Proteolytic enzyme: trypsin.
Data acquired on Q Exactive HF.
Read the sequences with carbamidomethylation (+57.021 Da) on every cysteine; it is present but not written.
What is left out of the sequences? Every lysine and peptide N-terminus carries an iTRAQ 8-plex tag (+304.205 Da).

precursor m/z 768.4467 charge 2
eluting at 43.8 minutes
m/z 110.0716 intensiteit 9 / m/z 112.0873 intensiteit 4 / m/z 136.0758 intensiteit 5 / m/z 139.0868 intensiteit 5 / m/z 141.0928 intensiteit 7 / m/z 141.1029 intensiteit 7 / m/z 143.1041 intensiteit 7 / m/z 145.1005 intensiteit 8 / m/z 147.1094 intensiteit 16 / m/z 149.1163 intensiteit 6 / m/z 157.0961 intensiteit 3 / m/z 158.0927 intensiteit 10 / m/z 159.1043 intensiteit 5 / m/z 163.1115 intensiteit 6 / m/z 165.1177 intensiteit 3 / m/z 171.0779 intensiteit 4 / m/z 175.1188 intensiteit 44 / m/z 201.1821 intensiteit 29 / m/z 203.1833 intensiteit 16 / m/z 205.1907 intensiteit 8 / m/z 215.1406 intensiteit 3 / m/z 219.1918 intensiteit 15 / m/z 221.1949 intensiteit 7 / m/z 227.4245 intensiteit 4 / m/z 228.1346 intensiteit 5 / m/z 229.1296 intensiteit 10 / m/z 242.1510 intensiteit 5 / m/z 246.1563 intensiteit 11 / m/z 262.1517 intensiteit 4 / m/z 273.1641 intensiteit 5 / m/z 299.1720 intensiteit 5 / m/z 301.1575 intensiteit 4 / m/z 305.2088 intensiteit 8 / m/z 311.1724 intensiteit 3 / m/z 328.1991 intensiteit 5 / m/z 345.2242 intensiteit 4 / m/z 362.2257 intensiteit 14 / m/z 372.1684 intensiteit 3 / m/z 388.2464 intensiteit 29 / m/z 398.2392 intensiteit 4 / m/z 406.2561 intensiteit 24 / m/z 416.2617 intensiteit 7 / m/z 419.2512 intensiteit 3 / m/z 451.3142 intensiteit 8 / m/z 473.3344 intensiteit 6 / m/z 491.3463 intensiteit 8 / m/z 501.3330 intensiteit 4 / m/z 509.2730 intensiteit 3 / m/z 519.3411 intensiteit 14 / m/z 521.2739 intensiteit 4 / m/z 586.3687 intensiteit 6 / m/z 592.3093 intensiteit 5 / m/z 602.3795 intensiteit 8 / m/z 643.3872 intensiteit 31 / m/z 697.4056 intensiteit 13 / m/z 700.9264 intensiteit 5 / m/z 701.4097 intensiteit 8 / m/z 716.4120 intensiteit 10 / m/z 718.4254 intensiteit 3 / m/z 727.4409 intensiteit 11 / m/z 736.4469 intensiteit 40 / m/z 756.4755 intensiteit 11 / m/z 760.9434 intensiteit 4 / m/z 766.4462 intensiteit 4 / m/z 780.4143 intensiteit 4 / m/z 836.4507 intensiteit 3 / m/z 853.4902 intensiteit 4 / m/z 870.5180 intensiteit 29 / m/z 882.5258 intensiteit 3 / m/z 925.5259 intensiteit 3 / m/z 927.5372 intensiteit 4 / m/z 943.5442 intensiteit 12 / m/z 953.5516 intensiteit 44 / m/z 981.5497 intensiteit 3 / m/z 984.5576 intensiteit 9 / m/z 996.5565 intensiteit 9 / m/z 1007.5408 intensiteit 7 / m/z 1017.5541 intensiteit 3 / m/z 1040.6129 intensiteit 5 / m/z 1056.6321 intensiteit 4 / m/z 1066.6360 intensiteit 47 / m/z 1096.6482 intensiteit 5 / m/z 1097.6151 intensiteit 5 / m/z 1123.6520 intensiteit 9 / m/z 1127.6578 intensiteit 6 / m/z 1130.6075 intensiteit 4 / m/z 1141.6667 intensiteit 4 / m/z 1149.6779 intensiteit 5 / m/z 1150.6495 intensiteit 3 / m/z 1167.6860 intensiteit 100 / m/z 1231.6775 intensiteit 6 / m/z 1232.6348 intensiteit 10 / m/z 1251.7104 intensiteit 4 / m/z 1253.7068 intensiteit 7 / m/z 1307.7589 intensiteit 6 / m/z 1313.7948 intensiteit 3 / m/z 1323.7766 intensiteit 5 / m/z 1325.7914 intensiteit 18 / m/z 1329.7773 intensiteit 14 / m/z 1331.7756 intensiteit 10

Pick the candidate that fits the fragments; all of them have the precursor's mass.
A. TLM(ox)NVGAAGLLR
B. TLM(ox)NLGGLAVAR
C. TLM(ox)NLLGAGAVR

Choice B, TLM(ox)NLGGLAVAR.

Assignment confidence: 0.99
Fragment annotation:
112.0873,Imm-R-NH3
158.0927,y1-NH3
175.1188,y1
228.1346,internal-LGG
229.1296,y2-NH3
242.1510,internal-GLA
246.1563,y2
299.1720,internal-GGLA
328.1991,y3-NH3
345.2242,y3
406.2561,b1
416.2617,y4
491.3463,a2
501.3330,b2-H2O
509.2730,y10^2
519.3411,b2
586.3687,y6
602.3795,b3-CH4SO
643.3872,y7
736.4469,parent-CH4SO^2
756.4755,y8
780.4143,b4
853.4902,y9-NH3
870.5180,y9
943.5442,b7-CH4SO
953.5516,y10-CH4SO
1007.5408,b7
1017.5541,y10
1056.6321,b8-CH4SO
1066.6360,y11-CH4SO